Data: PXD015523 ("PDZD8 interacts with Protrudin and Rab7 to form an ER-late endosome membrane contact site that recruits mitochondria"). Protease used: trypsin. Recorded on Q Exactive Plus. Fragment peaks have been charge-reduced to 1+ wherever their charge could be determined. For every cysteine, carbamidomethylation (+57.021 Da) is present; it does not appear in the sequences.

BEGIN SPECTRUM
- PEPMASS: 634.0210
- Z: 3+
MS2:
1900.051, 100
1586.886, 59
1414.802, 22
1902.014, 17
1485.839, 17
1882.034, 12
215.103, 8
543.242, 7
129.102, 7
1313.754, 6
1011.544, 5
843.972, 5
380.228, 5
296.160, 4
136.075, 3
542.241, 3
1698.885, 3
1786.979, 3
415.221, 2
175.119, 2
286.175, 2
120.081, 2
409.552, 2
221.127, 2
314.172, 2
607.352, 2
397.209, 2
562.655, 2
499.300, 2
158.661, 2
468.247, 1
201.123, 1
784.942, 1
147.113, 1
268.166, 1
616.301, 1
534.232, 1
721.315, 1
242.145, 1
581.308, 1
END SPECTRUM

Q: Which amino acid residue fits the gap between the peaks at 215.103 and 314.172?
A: Observed 99.069, residue mass 99.068, matched to valine (V).

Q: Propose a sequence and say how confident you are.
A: [Acetyl]-ATVTATTKVPEIRDVTR, probability 99%

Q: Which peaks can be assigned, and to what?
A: 1900.05 [precursor], 1586.89 [y14], 1414.80 [y12], 1485.84 [y13], 215.10 [b2], 1313.75 [y11], 380.23 [y6(2+)], 296.16 [b3-H2O], 415.22 [b4], 175.12 [y1], 286.18 [a3], 314.17 [b3], 397.21 [b4-H2O], 562.66 [y15(3+)], 468.25 [b5-H2O], 201.12 [int. TV], 784.94 [y14-H2O(2+)]